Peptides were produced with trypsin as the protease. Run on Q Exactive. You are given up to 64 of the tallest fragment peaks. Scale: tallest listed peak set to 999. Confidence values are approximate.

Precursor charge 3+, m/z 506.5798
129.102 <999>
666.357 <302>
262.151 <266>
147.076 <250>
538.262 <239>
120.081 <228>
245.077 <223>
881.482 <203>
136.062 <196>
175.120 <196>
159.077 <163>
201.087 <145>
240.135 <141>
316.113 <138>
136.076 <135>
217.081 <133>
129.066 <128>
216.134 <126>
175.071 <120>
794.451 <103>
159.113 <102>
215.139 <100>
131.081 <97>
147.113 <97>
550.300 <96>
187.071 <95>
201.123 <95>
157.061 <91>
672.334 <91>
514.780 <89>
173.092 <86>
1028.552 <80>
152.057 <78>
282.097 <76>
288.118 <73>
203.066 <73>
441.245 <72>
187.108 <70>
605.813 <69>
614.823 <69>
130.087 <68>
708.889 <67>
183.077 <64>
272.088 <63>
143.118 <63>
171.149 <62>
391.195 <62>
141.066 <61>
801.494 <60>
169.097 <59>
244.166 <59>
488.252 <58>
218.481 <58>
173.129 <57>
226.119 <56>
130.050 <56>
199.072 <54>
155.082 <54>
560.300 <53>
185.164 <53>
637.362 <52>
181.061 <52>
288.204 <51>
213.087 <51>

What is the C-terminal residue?
That is arginine (R).

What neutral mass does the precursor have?
In daltons, 1516.718, from (m/z − 1.00728) × 3.

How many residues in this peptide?
13 residues.

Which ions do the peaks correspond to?
175.12 is y1, 262.15 is y2, 391.20 is y3, 538.26 is y4, 666.36 is y5, 794.45 is y6, 881.48 is y7, 441.25 is y7^2, 1028.55 is y8, 514.78 is y8^2, 550.30 is y9^2, 614.82 is y10^2, 672.33 is y11^2, 175.07 is b2, 605.81 is y10-H2O^2, 157.06 is b2-H2O, 272.09 is b3-H2O, 147.08 is a2, 316.11 is int(DEA), 120.08 is Imm-F

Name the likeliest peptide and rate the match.
  SSDEAFSKKFESR	0.99